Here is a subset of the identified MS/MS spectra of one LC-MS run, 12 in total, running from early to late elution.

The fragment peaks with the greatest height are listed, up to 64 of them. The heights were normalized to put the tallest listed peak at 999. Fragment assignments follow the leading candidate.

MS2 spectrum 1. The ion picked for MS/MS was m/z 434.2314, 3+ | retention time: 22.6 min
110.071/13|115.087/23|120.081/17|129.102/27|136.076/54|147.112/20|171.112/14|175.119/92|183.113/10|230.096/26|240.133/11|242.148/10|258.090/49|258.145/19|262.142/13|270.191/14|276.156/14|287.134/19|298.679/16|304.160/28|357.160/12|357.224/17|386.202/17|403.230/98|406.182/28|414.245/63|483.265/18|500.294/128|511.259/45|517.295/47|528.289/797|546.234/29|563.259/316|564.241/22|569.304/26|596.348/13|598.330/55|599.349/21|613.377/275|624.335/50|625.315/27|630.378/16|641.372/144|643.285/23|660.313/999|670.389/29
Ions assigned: y1 (175.119) | int PC[+57.0215]-CO (230.096) | int LSG-H2O (240.133) | int PC[+57.0215] (258.090) | int LSG (258.145) | b2 (270.191) | y2-NH3 (287.134) | y2 (304.160) | int PC[+57.0215]V (357.160) | b3 (357.224) | y3-NH3 (386.202) | y3 (403.230) | b4 (414.245) | a5 (500.294) | b5-NH3 (511.259) | b5 (528.289) | y4-NH3 (546.234) | y4 (563.259) | a6 (613.377) | b6 (641.372) | y5-NH3 (643.285) | y5 (660.313)
Call: RLSGNLPC[+57.0215]VER (very high, 99%)
Elemental formula: C53H93N19O17S
Monoisotopic mass: 1299.6718 Da
Precursor error: +0.5 ppm
Backbone bonds with an ion: 9 of 10
Species: Sordaria macrospora
Measured neutral mass: 1299.672 Da

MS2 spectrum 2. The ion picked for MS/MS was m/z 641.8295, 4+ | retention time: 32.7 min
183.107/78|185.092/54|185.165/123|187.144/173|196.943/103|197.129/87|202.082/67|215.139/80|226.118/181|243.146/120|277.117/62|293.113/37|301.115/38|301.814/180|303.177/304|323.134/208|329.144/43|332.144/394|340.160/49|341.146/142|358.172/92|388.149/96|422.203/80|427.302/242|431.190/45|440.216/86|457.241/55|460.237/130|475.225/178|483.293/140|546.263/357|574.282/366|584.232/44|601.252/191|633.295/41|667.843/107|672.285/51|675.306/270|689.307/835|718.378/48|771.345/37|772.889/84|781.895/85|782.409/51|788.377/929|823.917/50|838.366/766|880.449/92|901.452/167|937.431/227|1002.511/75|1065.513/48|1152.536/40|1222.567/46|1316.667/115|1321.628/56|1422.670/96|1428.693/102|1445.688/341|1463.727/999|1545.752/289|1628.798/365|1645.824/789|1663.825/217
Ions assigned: int PS (185.092) | int TL-CO (187.144) | int TL-H2O (197.129) | int NS (202.082) | int TL (215.139) | int NK (243.146) | int FE (277.117) | int VDN (329.144) | y3 (332.144) | int DNK (358.172) | b4-NH3 (440.216) | b4 (457.241) | y4 (460.237) | y5 (574.282) | b12(2+) (667.843) | y6-NH3 (672.285) | y6 (689.307) | y7-NH3 (771.345) | b14-H2O(2+) (772.889) | b14(2+) (781.895) | y7 (788.377) | b15-NH3(2+) (823.917) | b16-NH3(2+) (880.449) | y8 (901.452) | y9 (1002.511) | b12-H2O (1316.667) | b13-H2O (1445.688) | b13 (1463.727) | b14-NH3 (1545.752) | b15-H2O (1645.824) | b15 (1663.825)
Call: QLSQKRTGNSSFEVTLVDNKPSE (high, 90%)
Elemental formula: C108H178N32O40
Monoisotopic mass: 2563.2878 Da
Precursor error: +0.4 ppm
Backbone bonds with an ion: 10 of 22
Species: Sordaria macrospora
Measured neutral mass: 2563.289 Da

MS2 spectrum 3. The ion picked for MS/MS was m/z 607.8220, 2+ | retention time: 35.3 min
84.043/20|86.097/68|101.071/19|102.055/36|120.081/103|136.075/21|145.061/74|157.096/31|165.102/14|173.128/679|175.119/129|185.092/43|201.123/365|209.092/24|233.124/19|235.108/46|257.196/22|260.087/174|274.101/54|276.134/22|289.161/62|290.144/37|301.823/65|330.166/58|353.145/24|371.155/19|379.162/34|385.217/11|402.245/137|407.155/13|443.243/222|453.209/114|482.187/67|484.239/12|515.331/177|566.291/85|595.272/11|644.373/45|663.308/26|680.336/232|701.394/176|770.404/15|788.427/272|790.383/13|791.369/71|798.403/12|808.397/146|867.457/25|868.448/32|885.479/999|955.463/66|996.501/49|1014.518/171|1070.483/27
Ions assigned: immonium E-H2O (84.043) | immonium L/I (86.097) | immonium E (102.055) | int PS-CO (157.096) | a2 (173.128) | y1 (175.119) | int PS (185.092) | b2 (201.123) | int SGE (274.101) | y2 (289.161) | b3 (330.166) | int EPSG (371.155) | y3-NH3 (385.217) | y3 (402.245) | y8(2+) (443.243) | int PSGEI (484.239) | y4 (515.331) | y5 (644.373) | y6 (701.394) | y7 (788.427) | y8-NH3 (868.448) | y8 (885.479) | y9 (1014.518)
Call: SIEPSGEILNR (very high, 99%)
Elemental formula: C51H87N15O19
Monoisotopic mass: 1213.6303 Da
Precursor error: -0.7 ppm
Backbone bonds with an ion: 9 of 10
Species: Sordaria macrospora
Measured neutral mass: 1213.629 Da
Likely interfering peptide: SGDFQNLYDR (2+), giving b2 (145.061) | b3 (260.087) | y2 (290.144) | b4 (407.155) | y3 (453.209) | y4 (566.291) | y5 (680.336) | y6 (808.397) | y7 (955.463) | y8 (1070.483)

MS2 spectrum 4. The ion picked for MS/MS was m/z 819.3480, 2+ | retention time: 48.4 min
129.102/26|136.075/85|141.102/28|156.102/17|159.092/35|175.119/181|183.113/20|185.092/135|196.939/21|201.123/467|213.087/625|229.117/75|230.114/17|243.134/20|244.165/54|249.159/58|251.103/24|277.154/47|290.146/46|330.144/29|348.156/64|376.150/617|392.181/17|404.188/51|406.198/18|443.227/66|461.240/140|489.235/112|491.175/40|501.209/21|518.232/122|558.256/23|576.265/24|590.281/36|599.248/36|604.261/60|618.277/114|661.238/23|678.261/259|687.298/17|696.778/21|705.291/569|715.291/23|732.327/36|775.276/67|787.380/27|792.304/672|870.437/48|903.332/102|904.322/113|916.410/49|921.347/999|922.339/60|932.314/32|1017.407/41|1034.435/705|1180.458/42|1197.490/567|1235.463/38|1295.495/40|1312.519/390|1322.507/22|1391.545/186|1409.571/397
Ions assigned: immonium Y (136.075) | y1 (175.119) | int PD-CO (185.092) | a2 (201.123) | int PD (213.087) | b2 (229.117) | int LE (243.134) | int YL-CO (249.159) | int YL (277.154) | y2 (290.146) | int PDY (376.150) | int DYL (392.181) | y3 (404.188) | int YLE (406.198) | int IPDY (489.235) | y4-NH3 (501.209) | y4 (518.232) | a5 (576.265) | y9(2+) (599.248) | b5 (604.261) | int PDYLE (618.277) | y5-NH3 (661.238) | y5 (678.261) | y11-NH3(2+) (696.778) | y11(2+) (705.291) | y6-NH3 (775.276) | y6 (792.304) | y7-H2O (903.332) | y7-NH3 (904.322) | y7 (921.347) | y8-NH3 (1017.407) | y8 (1034.435) | y9-NH3 (1180.458) | y9 (1197.490) | y10-NH3 (1295.495) | y10 (1312.519) | y11 (1409.571)
Call: DIPDYLENC[+57.0215]NNDR (very high, 99%)
Elemental formula: C66H100N20O27S
Monoisotopic mass: 1636.6787 Da
Precursor error: +1.6 ppm
Backbone bonds with an ion: 11 of 12
Species: Sordaria macrospora
Measured neutral mass: 1636.681 Da

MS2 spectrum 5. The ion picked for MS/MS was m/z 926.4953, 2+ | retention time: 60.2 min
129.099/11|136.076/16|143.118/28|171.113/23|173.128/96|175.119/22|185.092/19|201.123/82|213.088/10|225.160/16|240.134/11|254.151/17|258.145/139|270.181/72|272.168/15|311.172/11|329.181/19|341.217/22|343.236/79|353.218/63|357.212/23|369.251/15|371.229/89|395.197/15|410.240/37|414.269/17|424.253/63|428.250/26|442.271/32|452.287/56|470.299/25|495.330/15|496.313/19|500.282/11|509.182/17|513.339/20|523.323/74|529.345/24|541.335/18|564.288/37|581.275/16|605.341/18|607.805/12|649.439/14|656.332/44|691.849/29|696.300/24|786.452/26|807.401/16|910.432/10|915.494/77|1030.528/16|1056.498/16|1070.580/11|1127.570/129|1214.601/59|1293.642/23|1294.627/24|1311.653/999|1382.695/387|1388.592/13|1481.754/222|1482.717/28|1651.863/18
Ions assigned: int GI-CO (143.118) | int GI (171.113) | a2 (173.128) | y1 (175.119) | int PS (185.092) | b2 (201.123) | int PD (213.088) | b3-H2O (240.134) | b3 (258.145) | int VGI (270.181) | int GIVA (341.217) | a4 (343.236) | b4-H2O (353.218) | int VGIV (369.251) | b4 (371.229) | b5-H2O (452.287) | b5 (470.299) | a6 (513.339) | b6-H2O (523.323) | y4 (529.345) | b6 (541.335) | y9(2+) (564.288) | y10(2+) (607.805) | y11(2+) (656.332) | y12(2+) (691.849) | y6 (786.452) | y7 (915.494) | y9 (1127.570) | y10 (1214.601) | y11-H2O (1293.642) | y11-NH3 (1294.627) | y11 (1311.653) | y12 (1382.695) | y13 (1481.754) | y15 (1651.863)
Call: TVGIVAPSPDEQEQLLR (very high, 99%)
Elemental formula: C80H134N22O28
Monoisotopic mass: 1850.9738 Da
Precursor error: +1.2 ppm
Backbone bonds with an ion: 11 of 16
Species: Sordaria macrospora
Measured neutral mass: 1850.976 Da
Likely interfering peptide: TVFVEHDLDSEDTEM[+15.9949]TTIDWTM[+15.9949]K (3+), giving y3 (395.197) | y4 (581.275) | y5 (696.300) | y7 (910.432) | b9 (1056.498)

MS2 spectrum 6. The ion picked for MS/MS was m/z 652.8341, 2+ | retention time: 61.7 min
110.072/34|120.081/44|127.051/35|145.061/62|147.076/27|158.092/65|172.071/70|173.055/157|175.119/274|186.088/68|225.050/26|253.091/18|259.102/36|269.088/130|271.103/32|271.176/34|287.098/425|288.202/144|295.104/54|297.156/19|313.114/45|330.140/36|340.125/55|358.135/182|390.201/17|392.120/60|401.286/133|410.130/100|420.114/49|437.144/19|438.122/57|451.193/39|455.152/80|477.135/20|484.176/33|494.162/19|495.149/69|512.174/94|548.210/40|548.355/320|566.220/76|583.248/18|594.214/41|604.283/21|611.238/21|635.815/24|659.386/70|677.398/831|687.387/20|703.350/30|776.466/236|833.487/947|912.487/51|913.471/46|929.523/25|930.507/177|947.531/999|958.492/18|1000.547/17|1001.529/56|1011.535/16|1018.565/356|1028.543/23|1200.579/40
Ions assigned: immonium F (120.081) | a2 (145.061) | y1-NH3 (158.092) | int GN (172.071) | b2 (173.055) | y1 (175.119) | int NA (186.088) | a3 (259.102) | b3-H2O (269.088) | y2-NH3 (271.176) | b3 (287.098) | y2 (288.202) | a4 (330.140) | b4-H2O (340.125) | b4 (358.135) | int EFL (390.201) | y3 (401.286) | b5-NH3 (455.152) | b6-NH3 (512.174) | y4 (548.355) | b7-NH3 (611.238) | y5-H2O (659.386) | y5 (677.398) | y6 (776.466) | y7 (833.487) | y8-H2O (929.523) | y8-NH3 (930.507) | y8 (947.531) | y9 (1018.565)
Call: DGNANGVEFLIR (very high, 99%)
Elemental formula: C56H89N17O19
Monoisotopic mass: 1303.6521 Da
Precursor error: +1.2 ppm
Backbone bonds with an ion: 10 of 11
Species: Sordaria macrospora
Measured neutral mass: 1303.654 Da

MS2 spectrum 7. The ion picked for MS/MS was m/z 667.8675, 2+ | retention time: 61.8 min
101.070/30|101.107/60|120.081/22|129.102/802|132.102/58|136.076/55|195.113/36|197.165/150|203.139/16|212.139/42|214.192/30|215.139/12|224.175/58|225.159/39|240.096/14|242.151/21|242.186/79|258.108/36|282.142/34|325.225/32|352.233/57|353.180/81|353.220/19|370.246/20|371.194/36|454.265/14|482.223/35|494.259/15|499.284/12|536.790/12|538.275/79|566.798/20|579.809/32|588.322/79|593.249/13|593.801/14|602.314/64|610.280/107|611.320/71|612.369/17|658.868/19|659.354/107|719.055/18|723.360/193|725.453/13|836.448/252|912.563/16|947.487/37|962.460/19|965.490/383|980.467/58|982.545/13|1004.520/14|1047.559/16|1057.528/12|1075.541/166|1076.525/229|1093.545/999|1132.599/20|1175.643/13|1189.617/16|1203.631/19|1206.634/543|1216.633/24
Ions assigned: immonium Q (101.070) | a1 (101.107) | y1-H2O (129.102) | immonium Y (136.076) | a2 (214.192) | b2-H2O (224.175) | b2-NH3 (225.159) | int EQ-H2O (240.096) | b2 (242.186) | int EQ (258.108) | int LEQ-H2O (353.180) | int LEQ (371.194) | y8-NH3(2+) (482.223) | y9-H2O(2+) (538.275) | y5-NH3 (593.249) | y5 (610.280) | prec-H2O(2+) (658.868) | prec-NH3(2+) (659.354) | b6 (725.453) | y8-H2O (962.460) | y8 (980.467) | y9-H2O (1075.541) | y9-NH3 (1076.525) | y9 (1093.545) | y10-NH3 (1189.617) | y10 (1206.634)
Call: KLILEQYENGK (high, 90%)
Elemental formula: C60H99N15O19
Monoisotopic mass: 1333.7242 Da
Precursor error: -2.8 ppm
Backbone bonds with an ion: 4 of 10
Species: Sordaria macrospora
Measured neutral mass: 1333.720 Da

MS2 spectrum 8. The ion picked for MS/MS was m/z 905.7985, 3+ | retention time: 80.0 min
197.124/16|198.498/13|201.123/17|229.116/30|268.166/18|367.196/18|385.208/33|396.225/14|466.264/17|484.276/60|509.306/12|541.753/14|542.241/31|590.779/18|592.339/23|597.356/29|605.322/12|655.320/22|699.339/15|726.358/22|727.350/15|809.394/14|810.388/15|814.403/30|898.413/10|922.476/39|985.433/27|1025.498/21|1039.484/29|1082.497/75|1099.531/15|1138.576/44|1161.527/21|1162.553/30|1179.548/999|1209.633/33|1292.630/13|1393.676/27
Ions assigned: a2 (201.123) | b2 (229.116) | b4-H2O (367.196) | b4 (385.208) | int PNLA (396.225) | b5-H2O (466.264) | b5 (484.276) | int PNLAI (509.306) | y11(2+) (541.753) | b6 (597.356) | b8 (814.403) | y9 (898.413) | y10 (985.433) | b10 (1025.498) | y11 (1082.497) | b11 (1138.576) | y12-H2O (1161.527) | y12 (1179.548) | b12 (1209.633) | y13 (1292.630) | y14 (1393.676)
Call: EVVGVLGC[+57.0215]PNLAITLPPSSSSTTSNSK (very high, 99%)
Elemental formula: C115H195N31O42S
Monoisotopic mass: 2714.3797 Da
Precursor error: -2.2 ppm
Backbone bonds with an ion: 14 of 26
Species: Sordaria macrospora
Measured neutral mass: 2714.374 Da

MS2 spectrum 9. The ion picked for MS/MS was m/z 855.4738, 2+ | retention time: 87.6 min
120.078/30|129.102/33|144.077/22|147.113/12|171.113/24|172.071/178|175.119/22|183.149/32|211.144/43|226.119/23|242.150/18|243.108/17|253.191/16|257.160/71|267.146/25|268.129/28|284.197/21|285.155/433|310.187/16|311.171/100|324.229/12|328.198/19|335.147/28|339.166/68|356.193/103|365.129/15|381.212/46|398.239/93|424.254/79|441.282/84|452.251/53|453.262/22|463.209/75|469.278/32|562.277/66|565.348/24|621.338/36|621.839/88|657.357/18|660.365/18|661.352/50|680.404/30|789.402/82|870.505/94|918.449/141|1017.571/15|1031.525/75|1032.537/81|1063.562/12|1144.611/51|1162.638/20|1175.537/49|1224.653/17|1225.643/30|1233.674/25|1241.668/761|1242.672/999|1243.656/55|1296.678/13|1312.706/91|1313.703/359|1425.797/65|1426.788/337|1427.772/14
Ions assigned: a2 (144.077) | int GI (171.113) | b2 (172.071) | y1 (175.119) | int PL-CO (183.149) | int PL (211.144) | a3 (257.160) | b3-H2O (267.146) | b3-NH3 (268.129) | int GIL (284.197) | b3 (285.155) | int PLL (324.229) | y2 (335.147) | b4-NH3 (381.212) | b4 (398.239) | a5 (441.282) | b5-NH3 (452.251) | y3 (463.209) | b5 (469.278) | y4 (562.277) | y10(2+) (621.338) | y5 (661.352) | y6 (789.402) | y7 (918.449) | y8 (1031.525) | y9 (1144.611) | y10-NH3 (1224.653) | y10 (1241.668) | y10 M+1 (1242.672) | y11 (1312.706) | y12 (1425.797)
Call: NGILAPLLEQVVQC[+57.0215]R (very high, 99%)
Elemental formula: C74H128N22O22S
Monoisotopic mass: 1708.9294 Da
Precursor error: +2.1 ppm
Backbone bonds with an ion: 13 of 14
Species: Sordaria macrospora
Measured neutral mass: 1708.933 Da

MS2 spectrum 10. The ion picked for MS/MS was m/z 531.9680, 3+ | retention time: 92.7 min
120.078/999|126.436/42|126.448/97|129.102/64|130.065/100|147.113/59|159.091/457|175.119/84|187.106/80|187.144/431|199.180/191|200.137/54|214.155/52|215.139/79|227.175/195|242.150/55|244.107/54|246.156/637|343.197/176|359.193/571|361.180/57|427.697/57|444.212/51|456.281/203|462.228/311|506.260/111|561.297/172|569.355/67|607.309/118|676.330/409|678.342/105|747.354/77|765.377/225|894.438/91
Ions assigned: y1-H2O (129.102) | y1 (147.113) | a2 (187.144) | b2 (215.139) | b3 (343.197) | y3 (359.193) | b4 (456.281) | y4 (506.260) | y10-NH3(2+) (561.297) | y5 (607.309) | y6 (678.342) | y7 (765.377) | y8-H2O (894.438)
Call: TIQILLFSATFPDK (very high, 99%)
Elemental formula: C76H120N16O21
Monoisotopic mass: 1592.8814 Da
Precursor error: +0.5 ppm
Backbone bonds with an ion: 9 of 13
Species: Sordaria macrospora
Measured neutral mass: 1592.882 Da

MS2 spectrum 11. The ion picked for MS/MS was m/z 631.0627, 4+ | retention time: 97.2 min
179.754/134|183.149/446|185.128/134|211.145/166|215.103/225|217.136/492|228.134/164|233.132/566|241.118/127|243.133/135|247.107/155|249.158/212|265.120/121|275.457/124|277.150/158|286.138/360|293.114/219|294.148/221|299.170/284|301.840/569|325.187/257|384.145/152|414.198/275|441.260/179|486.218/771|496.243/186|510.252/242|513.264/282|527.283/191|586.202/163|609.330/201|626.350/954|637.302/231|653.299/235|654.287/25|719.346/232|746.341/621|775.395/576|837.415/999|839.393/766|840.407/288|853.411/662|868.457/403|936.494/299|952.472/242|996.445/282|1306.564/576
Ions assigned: b2 (215.103) | b3 (286.138) | y2 (294.148) | int ALN (299.170) | int DALN (414.198) | b5-NH3 (496.243) | b5 (513.264) | b6-NH3 (609.330) | b6 (626.350) | y7-CH4SO (775.395) | y7 (839.393) | y11 (1306.564)
Call: VDALNIIEYLASQDHPEATFM[+15.9949]K (high, 90%)
Elemental formula: C112H173N27O37S
Monoisotopic mass: 2520.2206 Da
Precursor error: +0.4 ppm
Backbone bonds with an ion: 7 of 21
Species: Sordaria macrospora
Measured neutral mass: 2520.222 Da

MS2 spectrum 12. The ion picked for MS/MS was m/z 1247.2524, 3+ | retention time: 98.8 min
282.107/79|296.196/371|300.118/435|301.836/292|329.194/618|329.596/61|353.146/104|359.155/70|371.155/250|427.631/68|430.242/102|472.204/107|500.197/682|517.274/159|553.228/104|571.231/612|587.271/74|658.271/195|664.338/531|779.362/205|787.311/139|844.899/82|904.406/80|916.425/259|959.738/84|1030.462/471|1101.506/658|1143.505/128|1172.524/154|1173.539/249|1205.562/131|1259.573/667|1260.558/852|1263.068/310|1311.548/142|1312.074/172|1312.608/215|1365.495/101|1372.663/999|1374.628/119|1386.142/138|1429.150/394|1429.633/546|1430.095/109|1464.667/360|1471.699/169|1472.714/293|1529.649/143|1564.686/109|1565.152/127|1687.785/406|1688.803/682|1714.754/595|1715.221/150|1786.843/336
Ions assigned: int PDS-H2O (282.107) | b3-H2O (296.196) | int PDS (300.118) | y3 (329.194) | int SAEA (359.155) | int PDSA (371.155) | y4 (430.242) | int PDSAE (500.197) | y5 (517.274) | int PDSAEA (571.231) | y6 (664.338) | y7 (779.362) | y8 (916.425) | y9 (1030.462) | y10 (1101.506) | y11 (1172.524) | y12 (1259.573) | y13 (1372.663) | b14-H2O (1429.633) | y16 (1687.785) | y17 (1786.843)
Call: VTIPDSAEASFVDDDDLYVSEVLSAANHDFSTPGR (high, 90%)
Elemental formula: C162H243N41O61
Monoisotopic mass: 3738.7173 Da
Precursor error: +4.8 ppm
Backbone bonds with an ion: 13 of 34
Species: Sordaria macrospora
Measured neutral mass: 3738.735 Da

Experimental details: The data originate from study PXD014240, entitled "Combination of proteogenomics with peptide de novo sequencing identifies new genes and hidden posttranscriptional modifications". The sample was prepared from Sordaria macrospora. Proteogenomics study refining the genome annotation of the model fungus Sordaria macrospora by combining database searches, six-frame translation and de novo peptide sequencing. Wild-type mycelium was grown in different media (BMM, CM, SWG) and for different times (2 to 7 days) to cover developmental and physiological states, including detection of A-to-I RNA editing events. The sample: strain: R19027 (wild type); genotype: wild type; genome: PRJNA391581; material: mycelium; time: 7 days; medium: BMM liquid medium; method: trypsin digestion, pH 8. Cleavage enzyme: trypsin.